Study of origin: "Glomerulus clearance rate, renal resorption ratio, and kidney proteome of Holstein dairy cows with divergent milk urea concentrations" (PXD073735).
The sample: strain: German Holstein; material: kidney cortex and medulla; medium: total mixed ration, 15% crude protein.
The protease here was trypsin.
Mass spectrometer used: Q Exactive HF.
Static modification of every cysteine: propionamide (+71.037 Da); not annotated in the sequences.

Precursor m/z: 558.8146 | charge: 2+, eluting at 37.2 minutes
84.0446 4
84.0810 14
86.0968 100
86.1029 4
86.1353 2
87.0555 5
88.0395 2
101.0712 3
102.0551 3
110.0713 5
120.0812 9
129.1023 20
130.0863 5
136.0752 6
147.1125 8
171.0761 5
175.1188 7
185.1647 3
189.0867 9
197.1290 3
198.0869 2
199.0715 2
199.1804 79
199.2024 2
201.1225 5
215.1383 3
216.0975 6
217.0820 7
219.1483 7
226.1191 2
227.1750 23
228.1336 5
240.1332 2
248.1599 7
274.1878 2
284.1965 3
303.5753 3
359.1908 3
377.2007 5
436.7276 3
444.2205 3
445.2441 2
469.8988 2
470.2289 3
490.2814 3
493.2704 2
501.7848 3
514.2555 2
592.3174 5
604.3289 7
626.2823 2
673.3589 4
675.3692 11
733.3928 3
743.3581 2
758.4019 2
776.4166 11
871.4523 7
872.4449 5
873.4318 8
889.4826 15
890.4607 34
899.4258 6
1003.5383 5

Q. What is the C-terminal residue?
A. Residue: lysine (K).

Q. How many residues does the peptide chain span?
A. 10 residues long.

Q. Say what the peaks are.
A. 147.1125 [y1 +K]; 248.1599 [y2 +T]; 377.2007 [y3 +E]; 490.2814 [y4 +L]; 604.3289 [y5 +N]; 675.3692 [y6 +A]; 776.4166 [y7 +T]; 890.4607 [y8 +N]; 1003.5383 [y9 +L]; 227.1750 [b2 +LL]; 129.1023 [y1-H2O]; 130.0863 [y1-NH3]; 359.1908 [y3-H2O]; 758.4019 [y7-H2O]; 872.4449 [y8-H2O]; 873.4318 [y8-NH3]; 436.7276 [y8-H2O 2+]; 493.2704 [y9-H2O 2+]; 199.1804 [a2]; 198.0869 [internal-NT-H2O]; 216.0975 [internal-NT]; 228.1336 [internal-LN]; 84.0446 [E-H2O immonium]; 84.0810 [K-NH3 immonium]; 86.0968 [L/I immonium]; 87.0555 [N immonium]; 102.0551 [E immonium]

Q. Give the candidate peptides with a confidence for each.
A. LLNTANLETK
Confidence in the match: confident
Could also be: none in contention

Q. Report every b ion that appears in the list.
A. b2.

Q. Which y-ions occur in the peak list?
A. y1, y2, y3, y4, y5, y6, y7, y8 and y9.

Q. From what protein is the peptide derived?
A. Nesprin-2 (SYNE2, F1MF78), residues 5774 to 5783; number of other genes with the same peptide: 1.